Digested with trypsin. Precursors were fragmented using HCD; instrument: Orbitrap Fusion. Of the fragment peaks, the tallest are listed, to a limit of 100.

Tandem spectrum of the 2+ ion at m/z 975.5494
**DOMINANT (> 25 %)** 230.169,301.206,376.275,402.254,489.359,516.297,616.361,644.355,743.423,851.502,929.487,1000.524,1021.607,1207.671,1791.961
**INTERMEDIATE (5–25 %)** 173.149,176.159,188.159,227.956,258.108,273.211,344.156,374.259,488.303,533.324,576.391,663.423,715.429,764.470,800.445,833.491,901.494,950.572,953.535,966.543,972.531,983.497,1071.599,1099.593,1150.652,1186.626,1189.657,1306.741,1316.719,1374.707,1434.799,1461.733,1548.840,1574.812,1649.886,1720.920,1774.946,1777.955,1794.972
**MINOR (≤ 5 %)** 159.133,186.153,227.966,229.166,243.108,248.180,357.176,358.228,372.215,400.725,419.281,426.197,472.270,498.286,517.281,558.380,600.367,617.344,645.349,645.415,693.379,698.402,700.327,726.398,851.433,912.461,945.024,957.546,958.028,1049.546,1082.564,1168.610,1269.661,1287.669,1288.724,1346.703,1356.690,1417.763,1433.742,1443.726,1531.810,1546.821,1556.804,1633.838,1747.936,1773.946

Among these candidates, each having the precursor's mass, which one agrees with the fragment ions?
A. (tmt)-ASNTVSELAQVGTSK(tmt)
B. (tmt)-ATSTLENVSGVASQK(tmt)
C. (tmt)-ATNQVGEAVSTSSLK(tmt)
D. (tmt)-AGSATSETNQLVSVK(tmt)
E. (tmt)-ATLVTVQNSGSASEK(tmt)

The answer is C. Matches among the b and y ions: 4 for A, 6 for B, 28 for C, 8 for D and 6 for E.

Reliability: 0.99
Fragment ions: 376.28: y1+ | 489.36: y2+ | 576.39: y3+ | 663.42: y4+ | 764.47: y5+ | 851.50: y6+ | 950.57: y7+ | 1021.61: y8+ | 1150.65: y9+ | 1207.67: y10+ | 1306.74: y11+ | 1434.80: y12+ | 1548.84: y13+ | 1649.89: y14+ | 301.21: b1+ | 402.25: b2+ | 516.30: b3+ | 644.36: b4+ | 743.42: b5+ | 800.45: b6+ | 929.49: b7+ | 1000.52: b8+ | 1099.59: b9+ | 1186.63: b10+ | 1287.67: b11+ | 1374.71: b12+ | 1461.73: b13+ | 1574.81: b14+ | 558.38: y3-H2O+ | 645.42: y4-H2O+ | 833.49: y6-H2O+ | 1189.66: y10-H2O+ | 1288.72: y11-H2O+ | 1417.76: y12-NH3+ | 1531.81: y13-NH3+ | 498.29: b3-H2O+ | 726.40: b5-NH3+ | 912.46: b7-NH3+ | 983.50: b8-NH3+ | 1082.56: b9-NH3+ | 1168.61: b10-H2O+ | 1269.66: b11-H2O+ | 1356.69: b12-H2O+ | 1443.73: b13-H2O+ | 1556.80: b14-H2O+ | 273.21: a1+ | 374.26: a2+ | 488.30: a3+ | 616.36: a4+ | 715.43: a5+ | 901.49: a7+ | 972.53: a8+ | 1071.60: a9+ | 1346.70: a12+ | 1433.74: a13+ | 1546.82: a14+ | 966.54: precursor-H2O++ | 243.11: internal NQ | 258.11: internal GEA | 344.16: internal TNQ | 357.18: internal VGEA | 230.17: whole tag